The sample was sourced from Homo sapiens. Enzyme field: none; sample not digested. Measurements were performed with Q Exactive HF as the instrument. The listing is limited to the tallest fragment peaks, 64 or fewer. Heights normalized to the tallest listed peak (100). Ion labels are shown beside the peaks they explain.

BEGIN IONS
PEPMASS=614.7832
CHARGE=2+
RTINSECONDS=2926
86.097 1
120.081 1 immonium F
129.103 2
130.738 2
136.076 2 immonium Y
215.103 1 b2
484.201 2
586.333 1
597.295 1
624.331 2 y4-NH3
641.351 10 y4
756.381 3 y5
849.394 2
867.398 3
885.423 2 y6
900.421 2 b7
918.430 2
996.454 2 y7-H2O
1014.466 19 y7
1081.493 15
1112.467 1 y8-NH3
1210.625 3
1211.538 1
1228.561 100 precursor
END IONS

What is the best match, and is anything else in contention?
VDEEDRRYF
Certainty: 0.99
Other candidates: none

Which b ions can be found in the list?
b2 and b7.

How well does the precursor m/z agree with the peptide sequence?
By calculation the m/z is 614.7833, which means an error of -0.1 ppm.

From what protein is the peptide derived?
Vacuolar protein sorting-associated protein 26A (VPS26A, O75436), residues 279 to 287.